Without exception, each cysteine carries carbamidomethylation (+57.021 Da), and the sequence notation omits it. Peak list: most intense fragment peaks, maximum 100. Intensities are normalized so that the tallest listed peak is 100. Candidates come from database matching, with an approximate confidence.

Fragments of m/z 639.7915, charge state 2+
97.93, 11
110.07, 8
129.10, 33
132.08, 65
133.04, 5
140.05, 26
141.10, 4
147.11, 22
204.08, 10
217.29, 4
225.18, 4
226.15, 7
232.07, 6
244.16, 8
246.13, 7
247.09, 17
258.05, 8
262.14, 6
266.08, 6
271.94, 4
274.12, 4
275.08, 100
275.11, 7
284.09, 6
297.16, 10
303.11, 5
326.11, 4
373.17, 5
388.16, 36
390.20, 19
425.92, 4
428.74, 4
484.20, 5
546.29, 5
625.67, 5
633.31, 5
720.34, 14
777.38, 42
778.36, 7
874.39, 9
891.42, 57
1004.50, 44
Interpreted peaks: {"275.08": "b2", "891.42": "y9", "1004.50": "y10", "777.38": "y8", "388.16": "b3", "129.10": "y1-H2O", "147.11": "y1", "390.20": "y3", "247.09": "a2", "720.34": "y7", "874.39": "y9-NH3", "258.05": "b2-NH3", "262.14": "y2", "633.31": "y6", "133.04": "imm C(cam)", "546.29": "y5", "484.20": "b4-H2O", "373.17": "y3-NH3"}
Peptide call: NCLNGSSGVQDK
Estimated confidence: 0.99
Bond coverage: 9 of 11
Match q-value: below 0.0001
Source protein: Uncharacterized protein (NEMVEDRAFT_v1g244734, A7SEN9)
Observed mass: 1277.568 Da
Stretches of unproven order: N1-C2, G8-V9

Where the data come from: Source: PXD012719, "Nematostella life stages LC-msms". The analysed material came from Nematostella vectensis. The proteins underwent trypsin digestion. Which instrument and fragmentation? Q Exactive and HCD.